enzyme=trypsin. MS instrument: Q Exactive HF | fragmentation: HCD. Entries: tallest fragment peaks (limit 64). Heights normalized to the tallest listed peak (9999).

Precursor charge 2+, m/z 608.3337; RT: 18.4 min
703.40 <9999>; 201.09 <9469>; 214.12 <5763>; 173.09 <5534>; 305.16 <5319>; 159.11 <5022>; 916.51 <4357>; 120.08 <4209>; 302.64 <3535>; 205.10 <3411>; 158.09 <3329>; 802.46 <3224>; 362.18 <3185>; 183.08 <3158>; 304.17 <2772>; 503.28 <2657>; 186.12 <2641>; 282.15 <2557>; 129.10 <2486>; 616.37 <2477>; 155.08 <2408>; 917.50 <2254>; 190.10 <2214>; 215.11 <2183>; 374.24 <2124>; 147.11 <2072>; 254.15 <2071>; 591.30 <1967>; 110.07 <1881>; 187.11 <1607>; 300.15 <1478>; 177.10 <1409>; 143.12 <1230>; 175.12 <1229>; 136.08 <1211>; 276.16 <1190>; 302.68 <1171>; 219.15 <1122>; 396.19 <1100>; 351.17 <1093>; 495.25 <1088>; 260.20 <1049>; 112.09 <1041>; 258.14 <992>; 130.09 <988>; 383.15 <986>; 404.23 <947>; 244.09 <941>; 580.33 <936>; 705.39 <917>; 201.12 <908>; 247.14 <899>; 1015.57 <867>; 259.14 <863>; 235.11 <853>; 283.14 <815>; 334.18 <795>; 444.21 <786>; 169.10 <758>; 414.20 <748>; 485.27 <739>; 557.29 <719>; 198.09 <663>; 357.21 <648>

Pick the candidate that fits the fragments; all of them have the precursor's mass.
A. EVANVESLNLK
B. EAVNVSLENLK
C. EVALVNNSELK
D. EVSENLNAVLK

Answer: B (EAVNVSLENLK). For the b and y ions, the match counts are 8 for A, 12 for B, 4 for C and 2 for D.

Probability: 99%
Fragment assignments: 147.11 (y1), 260.20 (y2), 374.24 (y3), 503.28 (y4), 616.37 (y5), 703.40 (y6), 802.46 (y7), 916.51 (y8), 1015.57 (y9), 201.09 (b2), 300.15 (b3), 414.20 (b4), 129.10 (y1-H2O), 130.09 (y1-NH3), 357.21 (y3-NH3), 485.27 (y4-H2O), 183.08 (b2-H2O), 282.15 (b3-H2O), 396.19 (b4-H2O), 495.25 (b5-H2O), 173.09 (a2), 159.11 (VS-CO internal), 169.10 (VS-H2O internal), 186.12 (VN-CO internal), 187.11 (VS internal), 201.12 (SL internal), 214.12 (VN internal), 244.09 (EN internal)